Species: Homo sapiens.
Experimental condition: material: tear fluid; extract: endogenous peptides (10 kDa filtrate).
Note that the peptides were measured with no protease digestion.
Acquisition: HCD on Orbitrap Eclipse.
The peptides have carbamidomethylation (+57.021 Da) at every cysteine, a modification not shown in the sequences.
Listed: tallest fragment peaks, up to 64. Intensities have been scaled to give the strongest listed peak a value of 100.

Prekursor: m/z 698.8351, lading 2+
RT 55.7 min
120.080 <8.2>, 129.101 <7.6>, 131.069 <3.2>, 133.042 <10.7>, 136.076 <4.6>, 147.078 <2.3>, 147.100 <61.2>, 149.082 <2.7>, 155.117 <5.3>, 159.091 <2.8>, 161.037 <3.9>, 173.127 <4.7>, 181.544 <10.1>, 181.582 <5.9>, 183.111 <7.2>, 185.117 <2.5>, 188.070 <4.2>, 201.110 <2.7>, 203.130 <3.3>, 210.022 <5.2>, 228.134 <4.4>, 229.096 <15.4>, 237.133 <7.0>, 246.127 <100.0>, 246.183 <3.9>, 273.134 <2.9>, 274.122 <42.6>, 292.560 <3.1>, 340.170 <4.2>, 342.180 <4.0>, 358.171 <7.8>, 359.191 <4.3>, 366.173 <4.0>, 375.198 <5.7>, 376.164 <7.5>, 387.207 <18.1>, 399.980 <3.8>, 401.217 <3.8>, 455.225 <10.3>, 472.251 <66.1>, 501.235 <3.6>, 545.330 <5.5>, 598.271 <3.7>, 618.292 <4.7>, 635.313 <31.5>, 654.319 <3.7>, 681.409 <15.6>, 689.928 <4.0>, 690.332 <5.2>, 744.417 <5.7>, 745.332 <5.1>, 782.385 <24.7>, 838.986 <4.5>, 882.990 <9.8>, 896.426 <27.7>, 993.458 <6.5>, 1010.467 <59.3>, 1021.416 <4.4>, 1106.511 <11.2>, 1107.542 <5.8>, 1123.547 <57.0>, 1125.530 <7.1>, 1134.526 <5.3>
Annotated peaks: imm F (120.080) | a1 (133.042) | imm Y (136.076) | internal LN (228.134) | a2 (246.127) | b2 (274.122) | y3-NH3 (358.171) | y3 (375.198) | internal NNF (376.164) | b3 (387.207) | y4-NH3 (455.225) | y4 (472.251) | b5-NH3 (598.271) | y5-NH3 (618.292) | y5 (635.313) | b10++ (654.319) | precursor-NH3++ (690.332) | b6-NH3 (745.332) | y6 (782.385) | y7 (896.426) | y8 (1010.467) | y9 (1123.547)
First choice: CLLNNFYPREA (99%)
Modified residues: only the fixed ones; Share of listed intensity explained: 64%; Precursor neutral mass: 1395.656 Da